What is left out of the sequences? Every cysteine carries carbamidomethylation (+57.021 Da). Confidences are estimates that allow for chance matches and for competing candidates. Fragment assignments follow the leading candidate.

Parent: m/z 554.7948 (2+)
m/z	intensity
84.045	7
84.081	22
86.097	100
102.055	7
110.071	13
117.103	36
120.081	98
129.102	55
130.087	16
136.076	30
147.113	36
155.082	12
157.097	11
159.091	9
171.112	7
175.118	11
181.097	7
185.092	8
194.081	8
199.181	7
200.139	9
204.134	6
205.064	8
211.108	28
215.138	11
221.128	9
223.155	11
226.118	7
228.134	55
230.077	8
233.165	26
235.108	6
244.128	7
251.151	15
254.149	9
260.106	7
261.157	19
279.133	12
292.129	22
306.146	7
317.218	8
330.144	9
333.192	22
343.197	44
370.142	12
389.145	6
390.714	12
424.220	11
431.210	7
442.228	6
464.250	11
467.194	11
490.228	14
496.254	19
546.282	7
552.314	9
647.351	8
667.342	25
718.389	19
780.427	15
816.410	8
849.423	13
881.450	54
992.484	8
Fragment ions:
| m/z | ion |
|---|---|
| 84.05 | imm. Q-17 |
| 84.08 | imm. K-17 |
| 86.10 | imm. L/I |
| 129.10 | y1-18 |
| 130.09 | y1-17 |
| 136.08 | imm. Y |
| 147.11 | y1 |
| 159.09 | imm. W |
| 200.14 | a2 |
| 211.11 | b2-17 |
| 228.13 | b2 |
| 333.19 | y2 |
| 496.25 | y8-18^2+ |
| 546.28 | parent-17^2+ |
| 647.35 | y5 |
| 718.39 | y6 |
| 881.45 | y7 |
| 992.48 | y8-17 |
Best match: VQYANSLWK
ID confidence: 0.99
Not ruled out: none in contention
PTMs: none
Monoisotopic mass: 1107.5713 Da
Matched intensity: 44%
Bonds covered: 5 of 8
From protein: Aminopeptidase (PSYICH_LOCUS12118, A0A9P0D8E9)
Organism: Psylliodes chrysocephalus
Observed mass: 1107.575 Da

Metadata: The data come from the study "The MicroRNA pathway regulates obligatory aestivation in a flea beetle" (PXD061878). Sample organism: Psylliodes chrysocephalus. Sample conditions: material: whole body, adult females (pool of 4). Digestion enzyme: trypsin. Instrument = Q Exactive; fragmentation = HCD.